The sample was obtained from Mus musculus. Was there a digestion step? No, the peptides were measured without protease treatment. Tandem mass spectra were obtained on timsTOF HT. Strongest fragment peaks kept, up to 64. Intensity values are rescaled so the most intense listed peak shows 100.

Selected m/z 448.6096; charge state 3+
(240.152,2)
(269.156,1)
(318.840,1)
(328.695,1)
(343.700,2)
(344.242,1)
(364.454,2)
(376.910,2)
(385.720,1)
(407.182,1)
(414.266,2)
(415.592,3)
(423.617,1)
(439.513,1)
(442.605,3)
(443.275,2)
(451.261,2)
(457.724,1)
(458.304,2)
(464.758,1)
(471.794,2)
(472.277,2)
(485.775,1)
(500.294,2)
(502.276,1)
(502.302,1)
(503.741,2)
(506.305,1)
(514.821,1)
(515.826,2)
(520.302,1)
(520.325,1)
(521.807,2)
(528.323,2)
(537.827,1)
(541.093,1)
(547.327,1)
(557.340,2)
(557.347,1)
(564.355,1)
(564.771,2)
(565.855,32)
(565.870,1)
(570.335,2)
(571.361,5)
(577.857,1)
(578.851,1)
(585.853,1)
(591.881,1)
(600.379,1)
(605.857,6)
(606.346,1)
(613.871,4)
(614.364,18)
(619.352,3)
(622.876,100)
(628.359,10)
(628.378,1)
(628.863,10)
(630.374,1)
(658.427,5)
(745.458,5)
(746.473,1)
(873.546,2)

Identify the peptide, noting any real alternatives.
VNTRKSSLRLLG
Confidence in the match: 0.99

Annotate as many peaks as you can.
y4 = 458.304; y6 = 658.427; y7 = 745.458; y8 = 873.546; y10++ = 565.855; y11++ = 622.876; b6++ = 343.700; b9++ = 521.807; y10-NH3++ = 557.340; y11-H2O++ = 613.871; y11-NH3++ = 614.364; prec-H2O+++ = 442.605; internal NTRK = 500.294

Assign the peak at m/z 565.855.
The peak at m/z 565.855 belongs to y10++, i.e. the last 10 residues (TRKSSLRLLG), charge 2+.

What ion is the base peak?
The peak at m/z 622.876 belongs to y11++, i.e. the last 11 residues (NTRKSSLRLLG), charge 2+.